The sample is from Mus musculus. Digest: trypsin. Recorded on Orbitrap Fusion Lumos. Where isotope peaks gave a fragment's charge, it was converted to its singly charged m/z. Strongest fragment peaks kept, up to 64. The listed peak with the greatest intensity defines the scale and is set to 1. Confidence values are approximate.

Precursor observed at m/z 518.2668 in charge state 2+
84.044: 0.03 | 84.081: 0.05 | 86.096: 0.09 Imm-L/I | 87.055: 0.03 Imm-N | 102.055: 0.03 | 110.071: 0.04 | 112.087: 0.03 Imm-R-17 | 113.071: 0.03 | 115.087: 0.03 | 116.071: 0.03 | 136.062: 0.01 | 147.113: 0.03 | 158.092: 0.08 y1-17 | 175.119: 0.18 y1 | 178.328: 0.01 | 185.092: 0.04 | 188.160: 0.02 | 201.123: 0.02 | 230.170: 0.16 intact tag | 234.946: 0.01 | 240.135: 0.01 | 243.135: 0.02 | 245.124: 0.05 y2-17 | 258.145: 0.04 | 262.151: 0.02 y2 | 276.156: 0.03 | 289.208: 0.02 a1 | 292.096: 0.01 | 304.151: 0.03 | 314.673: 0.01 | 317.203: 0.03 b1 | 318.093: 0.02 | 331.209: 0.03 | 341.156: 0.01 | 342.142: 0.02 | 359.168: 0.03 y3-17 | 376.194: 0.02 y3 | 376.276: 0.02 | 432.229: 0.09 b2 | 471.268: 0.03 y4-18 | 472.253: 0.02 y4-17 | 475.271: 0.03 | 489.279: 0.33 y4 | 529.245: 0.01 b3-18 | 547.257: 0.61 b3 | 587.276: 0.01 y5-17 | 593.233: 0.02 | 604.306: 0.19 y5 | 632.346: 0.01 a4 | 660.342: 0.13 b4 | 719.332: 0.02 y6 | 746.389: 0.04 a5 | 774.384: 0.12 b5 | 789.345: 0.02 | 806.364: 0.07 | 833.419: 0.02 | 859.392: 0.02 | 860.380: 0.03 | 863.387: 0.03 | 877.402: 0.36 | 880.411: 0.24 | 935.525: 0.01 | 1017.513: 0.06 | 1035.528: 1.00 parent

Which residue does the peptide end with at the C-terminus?
Arginine, R.

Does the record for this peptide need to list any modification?
Yes, the peptide bears a TMT 6/10/11-plex tag on the N-terminus.

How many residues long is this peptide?
Peptide length = 7 residues.

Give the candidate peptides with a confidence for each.
(+229.16)-SDDLNSR
How sure: very strong
Competing matches: none found

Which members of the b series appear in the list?
b1, b2, b3, b4 and b5.

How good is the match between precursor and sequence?
That is an error of -0.5 ppm, since the calculated m/z is 518.2670.

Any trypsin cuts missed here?
Zero.

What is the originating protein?
Cystathionine gamma-lyase (Cth, Q8VCN5), residues 228 to 234.